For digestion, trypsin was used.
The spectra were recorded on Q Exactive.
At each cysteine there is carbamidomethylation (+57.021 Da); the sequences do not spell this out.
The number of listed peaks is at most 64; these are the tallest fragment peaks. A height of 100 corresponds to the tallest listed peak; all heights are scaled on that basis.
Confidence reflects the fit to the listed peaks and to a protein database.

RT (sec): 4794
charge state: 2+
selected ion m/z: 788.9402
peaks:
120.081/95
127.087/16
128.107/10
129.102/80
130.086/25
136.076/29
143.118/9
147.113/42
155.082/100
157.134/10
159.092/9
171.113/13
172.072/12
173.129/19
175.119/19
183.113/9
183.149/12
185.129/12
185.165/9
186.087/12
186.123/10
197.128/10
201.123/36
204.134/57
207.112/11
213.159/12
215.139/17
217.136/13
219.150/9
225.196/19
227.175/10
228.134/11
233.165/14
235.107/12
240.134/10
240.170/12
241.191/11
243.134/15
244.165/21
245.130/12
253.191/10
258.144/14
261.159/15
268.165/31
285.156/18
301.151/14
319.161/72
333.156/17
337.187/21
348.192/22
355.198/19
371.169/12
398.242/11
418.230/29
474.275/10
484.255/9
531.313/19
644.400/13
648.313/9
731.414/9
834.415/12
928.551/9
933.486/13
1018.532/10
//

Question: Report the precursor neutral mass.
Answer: It is 1575.866 Da, since (m/z − 1.00728) × 2 gives that value.

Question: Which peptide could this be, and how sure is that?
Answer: PGLSFFGQVLLVDGK (firm)

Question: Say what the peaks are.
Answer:
- y1, 147.113
- y2, 204.134
- y3, 319.161
- y4, 418.230
- y5, 531.313
- y6, 644.400
- y9, 928.551
- b2, 155.082
- b3, 268.165
- b4, 355.198
- b8, 834.415
- b9, 933.486
- y1-H2O, 129.102
- y1-NH3, 130.086
- y2-H2O, 186.123
- y3-H2O, 301.151
- y14-H2O(2+), 731.414
- b4-H2O, 337.187
- b5-H2O, 484.255
- a2, 127.087
- a3, 240.170
- int(GL-CO), 143.118
- int(GL), 171.113
- int(LS-CO), 173.129
- int(LS-H2O), 183.113
- int(VL-CO), 185.165
- int(GQ), 186.087
- int(LS), 201.123
- int(SF-CO), 207.112
- int(VL), 213.159
- int(LL), 227.175
- int(QV), 228.134
- int(SF), 235.107
- int(GLS-H2O), 240.134
- int(GLS), 258.144
- int(GQV), 285.156
- int(FGQ), 333.156
- int(LSF), 348.192
- int(GQVL), 398.242
- imm. F, 120.081